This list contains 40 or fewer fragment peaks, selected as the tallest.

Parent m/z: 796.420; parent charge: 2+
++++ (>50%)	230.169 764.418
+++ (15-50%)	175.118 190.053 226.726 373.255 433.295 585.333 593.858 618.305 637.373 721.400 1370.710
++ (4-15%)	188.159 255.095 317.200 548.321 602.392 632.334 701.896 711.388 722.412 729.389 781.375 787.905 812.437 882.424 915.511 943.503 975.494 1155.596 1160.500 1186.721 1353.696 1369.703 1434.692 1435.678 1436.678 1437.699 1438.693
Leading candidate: (ac)-M(ox)ESPFK(tmt)PDVVR
Match probability: 0.99
Mods: acetylation on the N-terminus, oxidation on M1 and a TMT 6/10/11-plex tag on K6; Formula: C68[13C]4H115N16[15N]O21S; Intensity explained: 56%; Bonds covered: 6 of 10; Measured neutral mass: 1590.825 Da; Order taken from the database: P4-K6, P7-D8
Matched peaks:
  175.118 y1
  373.255 y3
  585.333 y5
  1186.721 y8
  593.858 y8^2
  637.373 y9^2
  701.896 y10^2
  190.053 b1
  255.095 b2-CH4SO
  943.503 b6-CH4SO
  1155.596 b8-CH4SO
  764.418 precursor-CH4SO^2
  787.905 precursor-NH3^2
  602.392 int PFK(tmt)
  230.169 cleaved tag
Likely co-fragmented peptide: (tmt)-SWDYTYDGK(tmt) (2+, m/z 796.90): y2 433.295, y3 548.321, b3 618.305, y4 711.388, b4 781.375, y5 812.437, b5 882.424, y6 975.494, b7 1160.500

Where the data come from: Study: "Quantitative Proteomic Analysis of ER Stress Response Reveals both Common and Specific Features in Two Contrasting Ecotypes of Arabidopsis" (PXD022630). The sample material stems from Arabidopsis thaliana. The sample: material: whole seedlings. Cleaved with trypsin. Which instrument and fragmentation? Q Exactive and HCD.